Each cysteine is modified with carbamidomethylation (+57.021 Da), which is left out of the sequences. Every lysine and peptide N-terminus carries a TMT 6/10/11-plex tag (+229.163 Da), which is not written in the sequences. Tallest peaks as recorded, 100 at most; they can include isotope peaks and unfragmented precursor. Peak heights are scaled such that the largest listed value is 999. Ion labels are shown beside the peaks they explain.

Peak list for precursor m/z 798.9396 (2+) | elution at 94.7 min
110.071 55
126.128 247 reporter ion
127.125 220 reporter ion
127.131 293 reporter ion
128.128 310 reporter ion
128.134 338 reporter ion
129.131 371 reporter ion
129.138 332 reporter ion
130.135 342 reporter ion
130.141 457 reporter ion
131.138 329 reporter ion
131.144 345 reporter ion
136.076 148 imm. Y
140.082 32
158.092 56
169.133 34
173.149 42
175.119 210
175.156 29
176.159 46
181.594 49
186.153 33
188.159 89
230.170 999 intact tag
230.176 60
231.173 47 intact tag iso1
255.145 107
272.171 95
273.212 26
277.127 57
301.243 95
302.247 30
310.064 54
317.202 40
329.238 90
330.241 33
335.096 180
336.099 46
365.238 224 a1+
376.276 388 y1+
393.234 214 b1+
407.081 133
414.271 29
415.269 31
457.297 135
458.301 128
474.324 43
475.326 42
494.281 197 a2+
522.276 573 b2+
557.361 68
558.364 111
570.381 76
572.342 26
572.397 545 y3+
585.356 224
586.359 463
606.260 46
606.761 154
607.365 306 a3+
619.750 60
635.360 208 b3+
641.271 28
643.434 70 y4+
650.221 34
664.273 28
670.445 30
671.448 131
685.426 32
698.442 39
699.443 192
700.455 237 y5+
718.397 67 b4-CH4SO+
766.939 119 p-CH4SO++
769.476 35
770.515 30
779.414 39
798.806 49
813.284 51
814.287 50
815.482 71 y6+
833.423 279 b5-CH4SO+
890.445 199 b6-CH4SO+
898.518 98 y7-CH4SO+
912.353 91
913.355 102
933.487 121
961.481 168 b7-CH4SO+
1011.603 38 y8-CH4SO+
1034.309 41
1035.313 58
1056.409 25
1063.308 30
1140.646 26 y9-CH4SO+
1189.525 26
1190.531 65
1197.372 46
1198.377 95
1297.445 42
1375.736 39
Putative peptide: YEIM[+15.9949]DGAPVK (confidence 99%)
Mods: oxidation on M4
Precursor mass error: +0.7 ppm
Matched intensity: 64%
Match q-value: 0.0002
Protein match: VPS26, retromer complex component A (VPS26A, A0A5G2R334)
Position in protein: 266-275
Protein's organism: Sus scrofa
Measured neutral mass: 1595.865 Da
Stretches of unproven order: P8-V9

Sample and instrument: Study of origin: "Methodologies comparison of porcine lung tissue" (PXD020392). The biological source of the sample is Sus scrofa domesticus. Sample conditions: material: lung tissue; tmt mix: control and hydrogen sulfide inhalation lung samples; fraction: fraction 4. The proteins underwent trypsin digestion. Spectra were recorded on Orbitrap Fusion Lumos using HCD fragmentation.